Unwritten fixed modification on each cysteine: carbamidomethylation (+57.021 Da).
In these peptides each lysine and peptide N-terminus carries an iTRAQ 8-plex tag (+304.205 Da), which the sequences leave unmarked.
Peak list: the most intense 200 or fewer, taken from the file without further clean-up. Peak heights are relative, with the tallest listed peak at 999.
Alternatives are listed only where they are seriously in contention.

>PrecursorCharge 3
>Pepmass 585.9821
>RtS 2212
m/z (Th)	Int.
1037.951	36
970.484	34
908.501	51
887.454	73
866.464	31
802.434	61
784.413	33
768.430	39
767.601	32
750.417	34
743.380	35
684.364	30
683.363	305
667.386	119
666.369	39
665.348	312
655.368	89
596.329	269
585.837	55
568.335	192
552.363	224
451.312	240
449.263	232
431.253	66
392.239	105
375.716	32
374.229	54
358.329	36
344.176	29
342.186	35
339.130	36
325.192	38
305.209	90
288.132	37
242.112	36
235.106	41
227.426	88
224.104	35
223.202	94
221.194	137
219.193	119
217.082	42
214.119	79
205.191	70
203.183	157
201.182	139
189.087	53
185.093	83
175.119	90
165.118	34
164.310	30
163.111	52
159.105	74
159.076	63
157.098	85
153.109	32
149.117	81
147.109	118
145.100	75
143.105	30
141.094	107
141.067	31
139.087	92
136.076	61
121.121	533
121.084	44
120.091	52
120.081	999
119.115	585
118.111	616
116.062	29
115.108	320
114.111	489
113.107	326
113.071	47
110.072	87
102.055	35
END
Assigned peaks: y1 +K = 451.312; y2 +T = 552.363; y3 +D = 667.386; y4 +T = 768.430; b1 +S = 392.239; b2 +G = 449.263; b3 +F = 596.329; b4 +S = 683.363; b6 +FG = 887.454; y3-H2O²⁺ = 325.192; y4-H2O = 750.417; y4-H2O²⁺ = 375.716; y6-H2O = 908.501; b2-H2O = 431.253; b4-H2O = 665.348; b7-H2O = 970.484; a3 = 568.335; a4 = 655.368; internal GT = 159.076; internal TD = 217.082; internal FS = 235.106; intact tag = 305.209; tag reporter = 113.107; tag reporter = 114.111; tag reporter = 115.108; tag reporter = 118.111; tag reporter = 119.115; tag reporter = 121.121; b4+i = 684.364
Proposed peptide: SGFSFGTTDTK (firm)
Modifications: only the fixed ones; Elemental formula: C64[13C]14H122N18[15N]2O25; Calculated mass: 1754.9300 Da; Intensity explained: 59%; Backbone bonds with an ion: 9 of 10; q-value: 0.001; Measured neutral mass: 1754.924 Da; Order not shown by the fragments: F5-G6

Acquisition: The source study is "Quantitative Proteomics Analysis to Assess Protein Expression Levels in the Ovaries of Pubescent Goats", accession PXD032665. Material from Capra hircus was analysed. Experimental condition: strain: Anhui white goat; material: ovary; itraq mix: prepubertal and pubertal ovaries. Protein digestion was performed with trypsin. Data acquired on Q Exactive HF.